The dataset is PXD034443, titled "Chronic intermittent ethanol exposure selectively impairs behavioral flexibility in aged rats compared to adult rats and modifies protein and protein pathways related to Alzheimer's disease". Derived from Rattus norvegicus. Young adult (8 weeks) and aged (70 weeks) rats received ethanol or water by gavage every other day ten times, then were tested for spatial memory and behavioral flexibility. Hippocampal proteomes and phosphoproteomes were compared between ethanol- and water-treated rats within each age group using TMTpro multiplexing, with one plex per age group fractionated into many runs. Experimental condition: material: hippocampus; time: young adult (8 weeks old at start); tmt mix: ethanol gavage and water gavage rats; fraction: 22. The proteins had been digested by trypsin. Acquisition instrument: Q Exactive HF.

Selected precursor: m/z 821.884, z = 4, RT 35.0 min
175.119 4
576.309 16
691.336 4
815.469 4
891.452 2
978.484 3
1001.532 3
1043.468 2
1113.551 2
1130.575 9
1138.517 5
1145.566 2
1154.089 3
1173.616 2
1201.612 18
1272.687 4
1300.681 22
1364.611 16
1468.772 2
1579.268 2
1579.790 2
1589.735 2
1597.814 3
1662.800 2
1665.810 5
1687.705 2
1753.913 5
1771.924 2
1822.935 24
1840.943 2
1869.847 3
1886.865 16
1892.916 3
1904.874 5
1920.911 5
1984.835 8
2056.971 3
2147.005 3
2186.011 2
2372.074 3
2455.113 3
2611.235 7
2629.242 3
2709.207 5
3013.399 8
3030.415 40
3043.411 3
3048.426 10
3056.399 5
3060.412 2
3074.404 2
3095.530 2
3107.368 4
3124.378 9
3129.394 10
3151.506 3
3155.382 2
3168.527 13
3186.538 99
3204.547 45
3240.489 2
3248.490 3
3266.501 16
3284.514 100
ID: [TMTpro]-RGPAEGEEAVPAERS[Phospho]PEC[Carbamidomethyl]STVDGGSTVR [80%]
Precursor neutral mass: 3283.507 Da
Interpreted peaks: 175.119 [y1] | 576.309 [y6] | 691.336 [y7] | 815.469 [b5] | 891.452 [y9] | 978.484 [y10] | 1001.532 [b7] | 1113.551 [b8-NH3] | 1130.575 [b8] | 1138.517 [y11] | 1173.616 [a9] | 1201.612 [b9] | 1272.687 [a10] | 1300.681 [b10] | 1364.611 [y13] | 1468.772 [b12] | 1579.790 [b13-H2O] | 1589.735 [y15-H3PO4] | 1597.814 [b13] | 1687.705 [y15] | 1753.913 [b14] | 1822.935 [b15-H3PO4] | 1886.865 [y18-H3PO4] | 1892.916 [a15] | 1920.911 [b15] | 1984.835 [y18] | 2056.971 [y20-H3PO4] | 2147.005 [b17] | 2186.011 [y21-H3PO4] | 2372.074 [y23-H3PO4] | 2611.235 [b22-H3PO4] | 2709.207 [b22] | 3284.514 [parent]